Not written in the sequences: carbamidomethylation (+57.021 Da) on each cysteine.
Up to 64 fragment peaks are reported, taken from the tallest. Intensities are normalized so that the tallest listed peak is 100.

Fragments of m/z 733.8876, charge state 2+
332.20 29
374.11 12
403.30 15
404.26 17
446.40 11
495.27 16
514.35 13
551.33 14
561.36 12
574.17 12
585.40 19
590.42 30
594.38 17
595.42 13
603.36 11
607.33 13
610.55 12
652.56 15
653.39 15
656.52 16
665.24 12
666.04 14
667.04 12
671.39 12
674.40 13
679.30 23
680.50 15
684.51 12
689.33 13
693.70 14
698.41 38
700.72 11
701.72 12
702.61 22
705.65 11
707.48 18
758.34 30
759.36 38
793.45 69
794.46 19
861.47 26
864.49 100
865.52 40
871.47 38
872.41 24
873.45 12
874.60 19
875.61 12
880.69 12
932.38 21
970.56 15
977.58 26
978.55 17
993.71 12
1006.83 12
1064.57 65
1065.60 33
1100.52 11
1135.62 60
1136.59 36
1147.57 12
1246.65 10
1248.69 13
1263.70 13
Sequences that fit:
#1 M[Oxidation]ALASLANQFTVGK, probability 99%
Modified residues: oxidation on M1; Formula: C64H107N17O20S; Explained intensity: 48%; Bond coverage: 10 of 13; Residues whose order the peaks leave open: M1-A2, T11-V12, G13-K14
Annotated peaks:
b3: 332.20
b4: 403.30
y4: 404.26
y5: 551.33
b6-H2O: 585.40
b6: 603.36
b7: 674.40
y6: 679.30
y7: 793.45
y7 M+1: 794.46
y8: 864.49
y8 M+1: 865.52
y9: 977.58
y9 M+1: 978.55
y10: 1064.57
y10 M+1: 1065.60
y11: 1135.62
y11 M+1: 1136.59
b11-NH3: 1147.57
b12-NH3: 1246.65
y12: 1248.69
b12: 1263.70

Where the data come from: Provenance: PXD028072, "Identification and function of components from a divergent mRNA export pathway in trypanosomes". Source species: Trypanosoma cruzi Dm28c. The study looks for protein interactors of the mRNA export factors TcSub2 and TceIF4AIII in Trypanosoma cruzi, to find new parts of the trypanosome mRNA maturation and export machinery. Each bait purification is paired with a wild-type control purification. Conditions of this sample: strain: Dm28c; genotype: wild type. The digestion used trypsin. Measured on LTQ Orbitrap XL ETD. Fragments were measured at unit resolution, so match them within 0.5 m/z.